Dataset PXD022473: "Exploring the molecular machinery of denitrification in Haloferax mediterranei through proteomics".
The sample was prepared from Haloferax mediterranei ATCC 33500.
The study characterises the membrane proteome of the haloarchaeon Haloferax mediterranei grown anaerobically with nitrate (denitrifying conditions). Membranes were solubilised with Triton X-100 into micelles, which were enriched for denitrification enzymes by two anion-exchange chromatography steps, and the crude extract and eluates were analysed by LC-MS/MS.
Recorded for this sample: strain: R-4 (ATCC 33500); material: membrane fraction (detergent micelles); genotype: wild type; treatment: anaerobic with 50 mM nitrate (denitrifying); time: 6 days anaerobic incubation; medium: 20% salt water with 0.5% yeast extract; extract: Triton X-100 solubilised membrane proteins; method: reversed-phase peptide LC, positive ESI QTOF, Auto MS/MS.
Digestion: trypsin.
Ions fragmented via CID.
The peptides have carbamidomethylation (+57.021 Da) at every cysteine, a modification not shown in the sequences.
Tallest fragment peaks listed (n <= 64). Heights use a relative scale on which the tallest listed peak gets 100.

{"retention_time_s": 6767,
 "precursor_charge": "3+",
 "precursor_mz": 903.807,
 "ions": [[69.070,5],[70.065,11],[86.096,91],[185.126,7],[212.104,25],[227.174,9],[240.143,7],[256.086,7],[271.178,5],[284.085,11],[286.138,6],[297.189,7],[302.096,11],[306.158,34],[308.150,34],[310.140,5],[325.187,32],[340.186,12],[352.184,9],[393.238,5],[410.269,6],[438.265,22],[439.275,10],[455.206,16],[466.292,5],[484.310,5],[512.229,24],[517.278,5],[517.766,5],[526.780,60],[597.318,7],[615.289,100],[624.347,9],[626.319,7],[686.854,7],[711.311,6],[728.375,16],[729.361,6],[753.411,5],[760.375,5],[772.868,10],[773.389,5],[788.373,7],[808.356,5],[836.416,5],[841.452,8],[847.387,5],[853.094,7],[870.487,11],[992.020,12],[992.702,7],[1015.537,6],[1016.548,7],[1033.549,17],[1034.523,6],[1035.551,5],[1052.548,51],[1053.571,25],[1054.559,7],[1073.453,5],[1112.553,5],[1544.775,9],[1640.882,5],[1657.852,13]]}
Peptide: LIGTVTGEVYPIEDGIPNLLPPDMR (confidence 0.90)
Modified residues: none; Elemental formula: C122H197N29O38S; Calculated mass: 2708.4095 Da; Residues the ladder does not order: G3-V5, T6-G7, E8-V9, P11-G15, P17-N18, P21-D23, M24-R25
Peak assignments:
306.158 y2+
615.289 y5+
308.150 y5++
728.375 y6+
841.452 y7+
1052.548 y9+
526.780 y9++
1034.523 y18++
227.174 b2+
484.310 b5+
870.487 b9+
1033.549 b10+
1544.775 b15+
1657.852 b16+
753.411 b8-H2O+
1015.537 b10-H2O+
284.085 EDG-H2O internal
286.138 GEV internal
302.096 EDG internal
310.140 PPD internal
325.187 IPN internal
340.186 PIE internal
512.229 PIEDG internal
70.065 imm(P)
86.096 imm(L/I)
1016.548 b10-H2O+ M+1